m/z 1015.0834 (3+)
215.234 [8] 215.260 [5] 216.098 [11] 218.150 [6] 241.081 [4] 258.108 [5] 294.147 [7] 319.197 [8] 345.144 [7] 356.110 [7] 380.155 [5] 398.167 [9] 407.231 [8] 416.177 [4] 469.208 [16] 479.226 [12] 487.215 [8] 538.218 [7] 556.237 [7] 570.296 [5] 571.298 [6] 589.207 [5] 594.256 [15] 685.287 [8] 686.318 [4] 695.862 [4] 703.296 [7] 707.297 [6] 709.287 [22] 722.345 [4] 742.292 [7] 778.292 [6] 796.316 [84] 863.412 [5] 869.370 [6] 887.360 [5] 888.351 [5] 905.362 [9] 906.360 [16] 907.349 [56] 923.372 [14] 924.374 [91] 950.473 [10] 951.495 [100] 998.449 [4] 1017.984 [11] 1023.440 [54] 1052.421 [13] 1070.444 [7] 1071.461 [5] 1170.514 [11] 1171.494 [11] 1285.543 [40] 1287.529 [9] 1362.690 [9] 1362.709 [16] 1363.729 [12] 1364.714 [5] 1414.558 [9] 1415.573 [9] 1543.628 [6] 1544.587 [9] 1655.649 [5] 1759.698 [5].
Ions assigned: 218.150 [y2], 319.197 [y3], 479.226 [y4], 594.256 [y5], 709.287 [y6], 796.316 [y7], 924.374 [y8], 1023.440 [y9], 1170.514 [y10], 1414.558 [y12], 1543.628 [y13], 416.177 [b4], 487.215 [b5], 703.296 [b7], 923.372 [b9], 1070.444 [b10], 1285.543 [b12], 778.292 [y7-H2O], 907.349 [y8-NH3], 398.167 [b4-H2O], 469.208 [b5-H2O], 556.237 [b6-H2O], 685.287 [b7-H2O], 742.292 [b8-H2O], 905.362 [b9-H2O], 906.360 [b9-NH3], 1052.421 [b10-H2O], 216.098 [internal-SQ], 258.108 [internal-QE], 345.144 [internal-SQE], 1415.573 [y12 M+1]
Best match: EGTQASEGYFSQSQEEDFVQSDDC[Carbamidomethyl]TAK
P(correct): 0.99
Calculated monoisotopic mass: 3042.2309 Da | Intensity explained: 64% | Cleavages seen: 17 of 26 | Species: Danio rerio | Precursor neutral mass: 3042.228 Da

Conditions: Biological source: Danio rerio. Conditions of this sample: material: regenerating mandible tissue. The proteins were cleaved with trypsin. Acquired on Q Exactive HF. Note that fragments of known charge are reported as if singly charged.